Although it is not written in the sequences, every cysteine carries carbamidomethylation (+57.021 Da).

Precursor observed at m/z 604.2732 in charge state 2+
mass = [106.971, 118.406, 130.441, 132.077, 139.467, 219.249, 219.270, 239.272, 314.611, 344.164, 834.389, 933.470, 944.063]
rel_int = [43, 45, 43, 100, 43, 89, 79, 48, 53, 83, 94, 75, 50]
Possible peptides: unknown
Measured neutral mass: 1206.532 Da

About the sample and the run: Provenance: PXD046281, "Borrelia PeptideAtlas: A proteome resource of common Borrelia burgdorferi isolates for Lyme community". Organism: Borreliella burgdorferi.